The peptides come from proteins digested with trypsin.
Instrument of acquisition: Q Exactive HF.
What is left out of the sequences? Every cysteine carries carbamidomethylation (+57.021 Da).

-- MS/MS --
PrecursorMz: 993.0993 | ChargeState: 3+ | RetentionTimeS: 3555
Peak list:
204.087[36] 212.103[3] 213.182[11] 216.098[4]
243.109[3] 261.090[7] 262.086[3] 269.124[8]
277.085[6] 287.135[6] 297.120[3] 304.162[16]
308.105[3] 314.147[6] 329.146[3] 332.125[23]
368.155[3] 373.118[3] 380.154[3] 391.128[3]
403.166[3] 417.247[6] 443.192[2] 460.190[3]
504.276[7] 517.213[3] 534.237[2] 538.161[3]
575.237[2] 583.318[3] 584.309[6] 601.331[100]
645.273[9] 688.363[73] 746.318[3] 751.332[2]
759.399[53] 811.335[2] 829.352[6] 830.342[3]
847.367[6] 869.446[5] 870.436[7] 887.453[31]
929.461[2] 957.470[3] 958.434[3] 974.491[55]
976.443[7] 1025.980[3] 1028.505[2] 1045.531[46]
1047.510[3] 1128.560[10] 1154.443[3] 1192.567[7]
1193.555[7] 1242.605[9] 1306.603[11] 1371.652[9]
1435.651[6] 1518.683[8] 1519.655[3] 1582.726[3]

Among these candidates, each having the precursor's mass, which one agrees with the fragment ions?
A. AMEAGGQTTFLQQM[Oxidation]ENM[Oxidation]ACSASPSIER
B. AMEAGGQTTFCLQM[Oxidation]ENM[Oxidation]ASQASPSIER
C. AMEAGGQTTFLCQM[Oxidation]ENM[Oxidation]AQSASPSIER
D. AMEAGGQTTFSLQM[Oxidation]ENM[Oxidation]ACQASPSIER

Candidate B.

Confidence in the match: 0.99
Fragment assignments: 216.098 [int(SQ)], 243.109 [int(GGQ)], 261.090 [int(ME)], 262.086 [int(NM[Oxidation])], 277.085 [int(M[Oxidation]E)], 287.135 [y2-NH3], 304.162 [y2], 308.105 [int(FC)], 314.147 [int(AGGQ)], 332.125 [b3], 373.118 [int(M[Oxidation]EN-H2O)], 391.128 [int(M[Oxidation]EN)], 403.166 [b4], 417.247 [y3], 460.190 [b5], 504.276 [y4], 517.213 [b6], 538.161 [int(M[Oxidation]ENM[Oxidation])], 583.318 [y5-H2O], 584.309 [y5-NH3], 601.331 [y5], 645.273 [b7], 688.363 [y6], 746.318 [b8], 759.399 [y7], 829.352 [b9-H2O], 830.342 [b9-NH3], 847.367 [b9], 869.446 [y8-H2O], 870.436 [y8-NH3], 887.453 [y8], 957.470 [y9-NH3], 974.491 [y9], 1028.505 [y10-NH3], 1045.531 [y10], 1128.560 [y11-CH4SO], 1154.443 [b11], 1192.567 [y11], 1242.605 [y12-CH4SO], 1306.603 [y12], 1371.652 [y13-CH4SO], 1435.651 [y13], 1518.683 [y14-CH4SO]